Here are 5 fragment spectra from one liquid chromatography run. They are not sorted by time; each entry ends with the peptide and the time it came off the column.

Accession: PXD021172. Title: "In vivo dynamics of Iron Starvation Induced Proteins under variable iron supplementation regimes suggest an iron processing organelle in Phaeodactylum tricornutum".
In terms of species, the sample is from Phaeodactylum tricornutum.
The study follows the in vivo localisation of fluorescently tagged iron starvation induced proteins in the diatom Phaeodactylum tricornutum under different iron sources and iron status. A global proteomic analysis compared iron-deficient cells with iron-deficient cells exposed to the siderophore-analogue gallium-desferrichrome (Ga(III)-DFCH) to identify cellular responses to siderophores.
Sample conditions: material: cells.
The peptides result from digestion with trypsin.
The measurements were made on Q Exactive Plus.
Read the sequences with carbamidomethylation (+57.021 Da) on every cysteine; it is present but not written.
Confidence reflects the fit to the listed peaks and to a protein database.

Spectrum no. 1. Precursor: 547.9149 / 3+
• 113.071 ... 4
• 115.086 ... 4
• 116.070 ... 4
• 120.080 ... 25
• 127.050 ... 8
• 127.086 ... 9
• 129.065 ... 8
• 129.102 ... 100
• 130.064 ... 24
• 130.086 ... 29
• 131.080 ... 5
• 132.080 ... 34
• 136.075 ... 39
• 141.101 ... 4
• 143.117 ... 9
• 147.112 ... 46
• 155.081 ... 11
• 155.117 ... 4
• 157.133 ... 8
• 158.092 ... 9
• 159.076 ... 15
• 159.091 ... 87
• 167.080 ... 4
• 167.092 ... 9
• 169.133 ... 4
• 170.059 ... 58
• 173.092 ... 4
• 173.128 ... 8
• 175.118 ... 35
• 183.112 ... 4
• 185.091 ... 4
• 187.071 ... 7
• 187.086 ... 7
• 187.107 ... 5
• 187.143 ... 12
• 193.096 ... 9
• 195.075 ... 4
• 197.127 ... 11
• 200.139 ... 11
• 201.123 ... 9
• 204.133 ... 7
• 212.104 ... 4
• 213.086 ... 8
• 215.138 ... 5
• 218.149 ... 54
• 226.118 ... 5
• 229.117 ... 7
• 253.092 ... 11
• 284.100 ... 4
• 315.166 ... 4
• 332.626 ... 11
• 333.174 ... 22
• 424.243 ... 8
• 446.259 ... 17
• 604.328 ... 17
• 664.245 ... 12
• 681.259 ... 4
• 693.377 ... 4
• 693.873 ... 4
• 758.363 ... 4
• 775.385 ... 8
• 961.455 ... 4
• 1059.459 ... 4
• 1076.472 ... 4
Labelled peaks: y1 147.112, y2 218.149, y3 333.174, y3++ 167.092, y4 446.259, y6 604.328, y8 775.385, y10 961.455, y11 1076.472, y1-H2O 129.102, y1-NH3 130.086, y2-H2O 200.139, y2-NH3 201.123, y3-H2O 315.166, y8-NH3 758.363, y11-NH3 1059.459, b2-NH3 284.100, b5-NH3 664.245, b5-NH3++ 332.626, immonium W 159.091
Putative IDs:
* WNQHDADGNGTLDAK, very strong
RT: 19.2 min

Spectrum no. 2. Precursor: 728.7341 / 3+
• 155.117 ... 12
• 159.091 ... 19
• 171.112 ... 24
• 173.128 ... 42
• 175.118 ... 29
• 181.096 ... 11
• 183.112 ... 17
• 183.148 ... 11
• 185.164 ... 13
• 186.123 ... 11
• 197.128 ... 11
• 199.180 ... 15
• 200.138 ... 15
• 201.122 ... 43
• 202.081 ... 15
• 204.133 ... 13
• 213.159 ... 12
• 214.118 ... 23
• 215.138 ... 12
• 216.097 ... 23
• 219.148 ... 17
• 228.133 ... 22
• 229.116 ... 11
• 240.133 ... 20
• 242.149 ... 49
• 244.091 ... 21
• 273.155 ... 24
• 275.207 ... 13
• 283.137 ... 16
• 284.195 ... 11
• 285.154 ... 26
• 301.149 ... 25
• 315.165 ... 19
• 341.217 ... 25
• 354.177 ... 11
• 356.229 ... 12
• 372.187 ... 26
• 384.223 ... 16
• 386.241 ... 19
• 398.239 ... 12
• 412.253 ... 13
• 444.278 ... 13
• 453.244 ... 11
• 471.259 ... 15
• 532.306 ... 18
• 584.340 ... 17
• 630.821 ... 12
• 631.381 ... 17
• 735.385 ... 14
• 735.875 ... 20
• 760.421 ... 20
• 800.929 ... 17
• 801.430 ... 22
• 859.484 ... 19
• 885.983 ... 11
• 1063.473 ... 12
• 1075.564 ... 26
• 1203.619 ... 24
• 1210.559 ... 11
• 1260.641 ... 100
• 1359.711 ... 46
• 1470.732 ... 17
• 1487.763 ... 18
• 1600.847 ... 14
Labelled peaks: y2 275.207, y4 532.306, y5 631.381, y6 760.421, y7 859.484, y9 1075.564, y11 1203.619, y12 1260.641, y12++ 630.821, y13 1359.711, y14 1487.763, y15 1600.847, y15++ 800.929, y17++ 885.983, b2 201.122, b4 315.165, b7 584.340, y3-H2O 386.241, y14-NH3 1470.732, y14-H2O++ 735.385, y14-NH3++ 735.875, b2-H2O 183.112, b3-H2O 240.133, a2 173.128, int(VA) 171.112, int(VI-CO) 185.164, int(QV-CO) 200.138, int(SGG) 202.081, int(VI) 213.159, int(GGV) 214.118, int(GAS) 216.097, int(QV) 228.133, int(EV) 229.116, int(IQ) 242.149, int(AVI) 284.195, int(QVG) 285.154, int(SGGV) 301.149, int(VIQ) 341.217, int(IQVG) 398.239, int(AVIQ) 412.253, y15++ M+1 801.430
Putative IDs:
* LSGGVAVIQVGGASEVEVQEKK, very strong
RT: 42.1 min

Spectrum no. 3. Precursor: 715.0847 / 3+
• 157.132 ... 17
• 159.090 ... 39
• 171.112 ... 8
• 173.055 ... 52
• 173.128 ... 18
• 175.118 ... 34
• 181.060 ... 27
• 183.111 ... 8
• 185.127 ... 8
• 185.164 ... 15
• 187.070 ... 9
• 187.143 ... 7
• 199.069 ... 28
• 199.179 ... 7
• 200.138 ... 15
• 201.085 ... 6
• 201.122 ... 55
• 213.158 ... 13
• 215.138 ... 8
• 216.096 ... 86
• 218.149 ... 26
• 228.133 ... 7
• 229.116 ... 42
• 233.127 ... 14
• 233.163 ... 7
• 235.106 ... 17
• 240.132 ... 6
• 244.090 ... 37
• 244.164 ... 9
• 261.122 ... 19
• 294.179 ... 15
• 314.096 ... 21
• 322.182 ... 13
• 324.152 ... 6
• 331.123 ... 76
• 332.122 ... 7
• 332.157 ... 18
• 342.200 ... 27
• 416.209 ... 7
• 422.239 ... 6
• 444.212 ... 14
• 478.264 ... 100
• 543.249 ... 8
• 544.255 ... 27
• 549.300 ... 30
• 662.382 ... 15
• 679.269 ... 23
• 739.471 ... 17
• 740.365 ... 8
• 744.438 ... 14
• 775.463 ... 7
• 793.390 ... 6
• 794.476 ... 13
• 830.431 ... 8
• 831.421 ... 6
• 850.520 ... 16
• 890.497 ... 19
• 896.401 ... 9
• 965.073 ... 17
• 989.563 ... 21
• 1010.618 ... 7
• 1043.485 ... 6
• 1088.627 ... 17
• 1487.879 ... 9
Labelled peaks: y2 218.149, y4 478.264, y5 549.300, y6 662.382, y7 775.463, y8 890.497, y9 989.563, y10 1088.627, y14 1487.879, y14++ 744.438, y16++ 850.520, b2 216.096, b3 331.123, b4 444.212, y2-H2O 200.138, y2-NH3 201.122, b2-NH3 199.069, b3-NH3 314.096, a4 416.209, int(LA-CO) 157.132, int(GI) 171.112, int(LA) 185.127, int(LV-CO) 185.164, int(LV) 213.158, int(DI) 229.116, int(PY-CO) 233.127, int(YA) 235.106, int(QD) 244.090, int(PY) 261.122, int(APY) 332.157, int(DIL) 342.200
Putative IDs:
* SQDILVTGIKVVDLLAPYAK, very strong
RT: 80.7 min

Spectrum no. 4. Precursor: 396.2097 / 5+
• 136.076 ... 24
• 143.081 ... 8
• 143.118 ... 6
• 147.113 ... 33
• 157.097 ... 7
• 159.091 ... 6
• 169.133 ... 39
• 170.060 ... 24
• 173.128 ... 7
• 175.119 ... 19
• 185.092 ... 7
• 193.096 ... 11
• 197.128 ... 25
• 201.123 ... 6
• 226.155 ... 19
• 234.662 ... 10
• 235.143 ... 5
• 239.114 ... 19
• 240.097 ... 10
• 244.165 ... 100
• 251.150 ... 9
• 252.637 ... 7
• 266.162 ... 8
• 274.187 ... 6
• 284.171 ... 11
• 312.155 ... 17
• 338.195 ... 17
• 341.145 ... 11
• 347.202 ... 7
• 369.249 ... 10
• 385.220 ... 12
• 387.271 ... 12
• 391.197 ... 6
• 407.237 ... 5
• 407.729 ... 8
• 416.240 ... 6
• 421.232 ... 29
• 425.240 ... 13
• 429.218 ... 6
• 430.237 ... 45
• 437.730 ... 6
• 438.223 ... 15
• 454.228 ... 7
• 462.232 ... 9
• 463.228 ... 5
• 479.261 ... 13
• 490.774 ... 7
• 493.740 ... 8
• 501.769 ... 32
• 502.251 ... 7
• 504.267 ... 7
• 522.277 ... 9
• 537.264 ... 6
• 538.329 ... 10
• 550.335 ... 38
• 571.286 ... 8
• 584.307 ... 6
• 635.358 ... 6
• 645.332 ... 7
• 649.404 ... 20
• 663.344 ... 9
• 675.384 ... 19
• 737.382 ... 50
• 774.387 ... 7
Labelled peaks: y1 147.113, y2 284.171, y3 385.220, y4 522.277, y5 635.358, b2 197.128, b3 312.155, b4 425.240, b5 538.329, b6 675.384, b6++ 338.195, b8++ 430.237, y2-H2O 266.162, y4-H2O 504.267, y4-H2O++ 252.637, y7-H2O++ 437.730, y7-NH3++ 438.223, y8-H2O++ 502.251, b8-H2O++ 421.232, a2 169.133, int(DLLH) 479.261
Putative IDs:
* PVDLLHPSPEQELHTHK, very strong
RT: 28.8 min

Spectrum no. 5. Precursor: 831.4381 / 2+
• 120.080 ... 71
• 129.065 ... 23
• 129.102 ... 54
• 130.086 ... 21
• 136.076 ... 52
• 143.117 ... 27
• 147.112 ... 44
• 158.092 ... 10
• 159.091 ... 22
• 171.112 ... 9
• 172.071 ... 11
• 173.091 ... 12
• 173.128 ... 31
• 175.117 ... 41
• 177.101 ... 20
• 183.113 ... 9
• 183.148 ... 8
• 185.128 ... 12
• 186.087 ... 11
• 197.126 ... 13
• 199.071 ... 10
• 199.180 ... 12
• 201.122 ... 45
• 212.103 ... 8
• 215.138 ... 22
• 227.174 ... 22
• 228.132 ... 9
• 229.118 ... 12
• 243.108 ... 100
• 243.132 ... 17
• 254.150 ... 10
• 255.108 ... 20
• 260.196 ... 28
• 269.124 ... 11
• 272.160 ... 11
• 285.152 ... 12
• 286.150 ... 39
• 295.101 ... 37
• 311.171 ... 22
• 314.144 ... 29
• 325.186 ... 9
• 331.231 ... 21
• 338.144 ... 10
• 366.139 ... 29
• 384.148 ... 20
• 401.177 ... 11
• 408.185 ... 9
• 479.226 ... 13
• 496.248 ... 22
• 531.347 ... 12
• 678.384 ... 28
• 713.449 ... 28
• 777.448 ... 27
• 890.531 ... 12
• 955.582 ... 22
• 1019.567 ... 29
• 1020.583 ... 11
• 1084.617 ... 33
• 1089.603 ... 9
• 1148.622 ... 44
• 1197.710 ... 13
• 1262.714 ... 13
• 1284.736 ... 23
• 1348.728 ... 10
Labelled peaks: y1 147.112, y2 260.196, y3 331.231, y5 531.347, y6 678.384, y7 777.448, y8 890.531, y9 1019.567, y10 1148.622, y12 1348.728, b2 129.065, b3 243.108, b4 314.144, b5 401.177, y1-H2O 129.102, y1-NH3 130.086, y7-CH4SO 713.449, y9-CH4SO 955.582, y10-CH4SO 1084.617, y11-CH4SO 1197.710, y12-CH4SO 1284.736, b5-NH3 384.148, b6-H2O 496.248, a4 286.150, int(ASL-H2O) 254.150, int(ASL) 272.160
Putative IDs:
* AGNASLEEIVM(ox)SLALK, strong
RT: 76.9 min